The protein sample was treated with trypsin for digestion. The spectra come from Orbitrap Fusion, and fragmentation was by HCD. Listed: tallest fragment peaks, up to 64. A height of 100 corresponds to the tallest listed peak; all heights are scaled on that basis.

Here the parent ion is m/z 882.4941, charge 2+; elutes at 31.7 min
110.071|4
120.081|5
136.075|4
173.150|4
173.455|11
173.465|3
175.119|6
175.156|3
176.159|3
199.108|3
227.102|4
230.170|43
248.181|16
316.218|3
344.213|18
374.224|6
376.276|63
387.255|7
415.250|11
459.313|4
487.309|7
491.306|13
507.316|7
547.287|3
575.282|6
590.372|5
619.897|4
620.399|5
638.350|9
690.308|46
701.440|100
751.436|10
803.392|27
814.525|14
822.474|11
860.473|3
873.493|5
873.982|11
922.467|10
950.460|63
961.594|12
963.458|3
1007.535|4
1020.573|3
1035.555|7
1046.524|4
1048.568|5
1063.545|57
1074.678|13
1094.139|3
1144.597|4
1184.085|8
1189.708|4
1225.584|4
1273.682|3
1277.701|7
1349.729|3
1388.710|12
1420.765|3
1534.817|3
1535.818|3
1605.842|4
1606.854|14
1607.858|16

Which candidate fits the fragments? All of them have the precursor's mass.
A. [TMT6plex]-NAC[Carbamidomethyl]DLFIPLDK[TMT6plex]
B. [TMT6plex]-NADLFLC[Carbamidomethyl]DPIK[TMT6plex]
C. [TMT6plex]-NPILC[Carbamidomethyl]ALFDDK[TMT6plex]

A fits best. How many b and y ions match? 18 for A, 8 for B and 6 for C.

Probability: 99%
Identified fragments:
* 376.276 = y1
* 491.306 = y2
* 701.440 = y4
* 814.525 = y5
* 961.594 = y6
* 1074.678 = y7
* 1189.708 = y8
* 1349.729 = y9
* 1420.765 = y10
* 344.213 = b1
* 415.250 = b2
* 575.282 = b3
* 690.308 = b4
* 803.392 = b5
* 950.460 = b6
* 1063.545 = b7
* 1273.682 = b9
* 1388.710 = b10
* 1046.524 = b7-NH3
* 316.218 = a1
* 387.255 = a2
* 547.287 = a3
* 922.467 = a6
* 1035.555 = a7
* 873.493 = prec-H2O++
* 873.982 = prec-NH3++
* 120.081 = imm(F)
* 230.170 = intact tag